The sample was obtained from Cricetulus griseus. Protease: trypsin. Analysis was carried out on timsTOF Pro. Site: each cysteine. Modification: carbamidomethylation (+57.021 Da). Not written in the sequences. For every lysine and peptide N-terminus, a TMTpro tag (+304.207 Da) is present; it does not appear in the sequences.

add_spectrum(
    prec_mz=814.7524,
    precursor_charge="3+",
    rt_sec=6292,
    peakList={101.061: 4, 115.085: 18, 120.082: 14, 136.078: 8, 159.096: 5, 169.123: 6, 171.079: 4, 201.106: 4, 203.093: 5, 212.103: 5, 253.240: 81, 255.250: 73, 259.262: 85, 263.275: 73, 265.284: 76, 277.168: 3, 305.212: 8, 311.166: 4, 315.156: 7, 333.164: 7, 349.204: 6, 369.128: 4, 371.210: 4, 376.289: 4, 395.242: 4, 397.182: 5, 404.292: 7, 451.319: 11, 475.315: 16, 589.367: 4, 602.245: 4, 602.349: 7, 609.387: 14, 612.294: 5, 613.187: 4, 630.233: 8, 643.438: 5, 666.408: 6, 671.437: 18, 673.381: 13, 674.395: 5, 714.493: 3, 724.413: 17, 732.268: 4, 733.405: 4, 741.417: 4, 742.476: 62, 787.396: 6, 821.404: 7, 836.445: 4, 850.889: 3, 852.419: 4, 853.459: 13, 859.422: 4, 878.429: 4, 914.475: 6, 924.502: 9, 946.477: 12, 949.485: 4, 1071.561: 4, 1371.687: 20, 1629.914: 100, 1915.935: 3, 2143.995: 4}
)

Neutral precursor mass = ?
2441.235 Da. Working: subtract the proton mass 1.00728 from the m/z, then multiply by 3.

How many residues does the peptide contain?
Length: 17 residues.

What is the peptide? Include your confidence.
VAPVAPCENEFAEDSAK
Confidence: very strong

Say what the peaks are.
| m/z | ion |
|---|---|
| 120.082 | F immonium |
| 305.212 | cleaved tag |
| 376.289 | a1 |
| 451.319 | y1 |
| 475.315 | b2 |
| 609.387 | y3 |
| 671.437 | b4 |
| 724.413 | y4 |
| 742.476 | b5 |
| 850.889 | y12 2+ |
| 853.459 | y5 |
| 1071.561 | y7 |
| 1371.687 | b10 |

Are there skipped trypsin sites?
Zero.

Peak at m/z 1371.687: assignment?
m/z 1371.687 is b10: the first 10 residues (VAPVAPCENE), charge 1+.

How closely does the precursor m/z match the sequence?
From the calculated m/z, 814.7537, an error of -1.6 ppm follows.

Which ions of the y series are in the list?
y1, y3, y4, y5, y7 and y12.